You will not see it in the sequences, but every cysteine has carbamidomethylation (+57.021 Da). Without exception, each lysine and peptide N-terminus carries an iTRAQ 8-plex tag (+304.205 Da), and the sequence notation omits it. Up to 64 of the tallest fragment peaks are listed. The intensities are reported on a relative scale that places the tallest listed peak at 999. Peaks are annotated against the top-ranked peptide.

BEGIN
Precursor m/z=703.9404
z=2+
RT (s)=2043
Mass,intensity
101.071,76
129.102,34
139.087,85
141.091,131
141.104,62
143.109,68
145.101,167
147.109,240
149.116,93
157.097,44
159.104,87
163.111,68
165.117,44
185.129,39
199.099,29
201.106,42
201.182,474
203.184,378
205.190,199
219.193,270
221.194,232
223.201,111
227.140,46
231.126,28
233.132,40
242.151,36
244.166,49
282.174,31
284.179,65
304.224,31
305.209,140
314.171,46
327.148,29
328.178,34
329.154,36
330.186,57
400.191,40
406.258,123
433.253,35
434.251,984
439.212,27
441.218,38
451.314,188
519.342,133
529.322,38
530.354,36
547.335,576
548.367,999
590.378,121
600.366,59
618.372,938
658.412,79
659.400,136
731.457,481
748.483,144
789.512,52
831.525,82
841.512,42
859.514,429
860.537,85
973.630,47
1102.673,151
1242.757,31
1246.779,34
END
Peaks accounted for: Imm-Q 101.071, internal-LA 185.129, cleaved tag 305.209, a1 406.258, b1 434.251, y1 451.314, a2 519.342, b2-H2O 529.322, y2-H2O 530.354, b2 547.335, y2 548.367, a3 590.378, b3-H2O 600.366, b3 618.372, y3-H2O 658.412, y3-NH3 659.400, b4 731.457, y4 789.512, b5 859.514, y5 860.537, y6 973.630
Sequence: ELALQPK
Confidence: firm
Mods: only the fixed ones; Theoretical neutral mass: 1405.8754 Da; Explained intensity: 59%; Bonds covered: 6 of 6; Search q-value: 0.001; Measured neutral mass: 1405.866 Da

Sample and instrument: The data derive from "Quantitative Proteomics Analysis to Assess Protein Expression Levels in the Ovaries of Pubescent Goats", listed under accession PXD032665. This sample is of Capra hircus origin. Recorded for this sample: strain: Anhui white goat; material: ovary; itraq mix: prepubertal and pubertal ovaries. The enzyme used for digestion was trypsin. Acquisition instrument: Q Exactive HF.